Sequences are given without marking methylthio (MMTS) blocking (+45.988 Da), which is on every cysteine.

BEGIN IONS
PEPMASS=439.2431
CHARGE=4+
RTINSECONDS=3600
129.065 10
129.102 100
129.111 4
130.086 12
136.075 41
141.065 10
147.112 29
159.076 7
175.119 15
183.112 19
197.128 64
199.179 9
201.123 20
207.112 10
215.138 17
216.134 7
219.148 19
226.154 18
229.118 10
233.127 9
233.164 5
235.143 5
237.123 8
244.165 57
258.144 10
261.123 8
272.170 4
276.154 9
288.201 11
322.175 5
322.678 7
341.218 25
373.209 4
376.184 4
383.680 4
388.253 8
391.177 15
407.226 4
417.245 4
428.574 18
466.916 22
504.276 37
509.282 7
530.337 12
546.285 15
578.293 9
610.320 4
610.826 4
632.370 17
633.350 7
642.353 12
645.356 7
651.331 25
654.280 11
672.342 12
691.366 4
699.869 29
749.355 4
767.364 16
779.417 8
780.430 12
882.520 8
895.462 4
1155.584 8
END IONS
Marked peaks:
129.102 y1-H2O
130.086 y1-NH3
136.075 imm Y
147.112 y1
215.138 a2
226.154 y2-H2O
244.165 y2
407.226 y3
428.574 y11+++
466.916 y12+++
504.276 y4
632.370 y5
633.350 y11-H2O++
642.353 y11++
691.366 y12-NH3++
699.869 y12++
882.520 y7
Ranking:
1. ELIDGSKEHLKPYPK, secure
Modifications: none; Molecular formula: C80H128N20O24; Theoretical neutral mass: 1752.9410 Da; Matched intensity: 46%; Cleavages seen: 8 of 14; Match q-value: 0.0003; Protein's organism: Saccharomyces cerevisiae

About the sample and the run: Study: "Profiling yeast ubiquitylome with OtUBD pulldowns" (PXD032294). Species of origin: Saccharomyces cerevisiae. Sample conditions: material: whole cell lysate, affinity pulldown eluate; medium: YPD; time: mid-exponential phase. Protease for the digest: trypsin. Analysis was carried out on Q Exactive.